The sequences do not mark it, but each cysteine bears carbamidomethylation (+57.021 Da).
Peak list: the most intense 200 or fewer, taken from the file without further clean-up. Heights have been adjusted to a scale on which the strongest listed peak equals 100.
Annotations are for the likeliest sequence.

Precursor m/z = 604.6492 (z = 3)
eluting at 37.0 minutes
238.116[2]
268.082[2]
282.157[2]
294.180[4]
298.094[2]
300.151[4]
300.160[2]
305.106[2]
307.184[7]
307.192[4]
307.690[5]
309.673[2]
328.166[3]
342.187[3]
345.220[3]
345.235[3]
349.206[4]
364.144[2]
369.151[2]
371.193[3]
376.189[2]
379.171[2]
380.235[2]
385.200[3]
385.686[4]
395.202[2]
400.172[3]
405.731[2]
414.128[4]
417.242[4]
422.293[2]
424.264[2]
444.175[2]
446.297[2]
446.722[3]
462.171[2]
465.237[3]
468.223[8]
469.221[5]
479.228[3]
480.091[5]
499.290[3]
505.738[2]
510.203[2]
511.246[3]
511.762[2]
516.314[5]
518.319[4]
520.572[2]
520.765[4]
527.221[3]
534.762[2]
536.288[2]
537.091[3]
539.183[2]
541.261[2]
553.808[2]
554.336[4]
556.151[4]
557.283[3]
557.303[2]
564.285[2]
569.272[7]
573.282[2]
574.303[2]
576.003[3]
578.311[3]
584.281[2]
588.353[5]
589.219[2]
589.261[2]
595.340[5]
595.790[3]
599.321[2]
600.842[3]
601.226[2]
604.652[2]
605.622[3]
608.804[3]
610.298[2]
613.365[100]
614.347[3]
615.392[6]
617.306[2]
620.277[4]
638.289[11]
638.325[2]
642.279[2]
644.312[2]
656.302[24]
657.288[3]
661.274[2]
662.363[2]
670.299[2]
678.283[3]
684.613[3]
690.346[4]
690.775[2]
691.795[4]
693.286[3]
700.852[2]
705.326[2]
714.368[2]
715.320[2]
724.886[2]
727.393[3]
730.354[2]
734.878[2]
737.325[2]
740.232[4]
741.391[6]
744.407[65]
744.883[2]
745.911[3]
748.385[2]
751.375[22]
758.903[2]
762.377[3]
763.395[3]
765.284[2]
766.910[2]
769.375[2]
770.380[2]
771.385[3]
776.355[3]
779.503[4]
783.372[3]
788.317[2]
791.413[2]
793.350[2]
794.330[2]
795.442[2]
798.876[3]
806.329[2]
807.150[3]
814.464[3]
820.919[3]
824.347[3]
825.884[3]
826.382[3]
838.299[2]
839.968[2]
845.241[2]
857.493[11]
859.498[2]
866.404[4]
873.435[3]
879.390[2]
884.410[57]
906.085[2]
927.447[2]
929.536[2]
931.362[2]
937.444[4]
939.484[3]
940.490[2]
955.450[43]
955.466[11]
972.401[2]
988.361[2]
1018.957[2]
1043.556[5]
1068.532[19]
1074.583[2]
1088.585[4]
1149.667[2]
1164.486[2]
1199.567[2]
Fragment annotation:
mz,ion
417.242,y3
516.314,y4
613.365,y5
307.184,y5^2+
744.407,y6
857.493,y7
1043.556,y9
369.151,b4
468.223,b5
569.272,b6
656.302,b7
769.375,b8
385.200,b8^2+
884.410,b9
955.450,b10
1068.532,b11
534.762,b11^2+
1199.567,b12
499.290,y4-NH3
727.393,y6-NH3
638.289,b7-H2O
751.375,b8-H2O
376.189,b8-H2O^2+
866.404,b9-H2O
937.444,b10-H2O
741.391,a8
927.447,a10
604.652,prec^3+
328.166,int. MPV
342.187,int. IMP
395.202,int. HGVT
770.380,b8 isotope
Likeliest peptide: SSHGVTSIDAIMPVLER
Confidence: 0.99
PTMs: none | Elemental formula: C77H130N22O26S | Mass error: +0.6 ppm | Backbone bonds with an ion: 11 of 16 | Organism: Escherichia coli | Termini: one end was not made by the enzyme

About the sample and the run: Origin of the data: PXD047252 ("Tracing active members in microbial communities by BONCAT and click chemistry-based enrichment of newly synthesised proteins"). Organisms in this study: Saccharomyces cerevisiae and Escherichia coli str. K-12 substr. W3110. Sample details: extract: newly synthesised protein eluate (amino acid-blocked streptavidin beads). Digestion of the proteins employed trypsin. Acquisition instrument: Bruker Daltonics timsTOF series.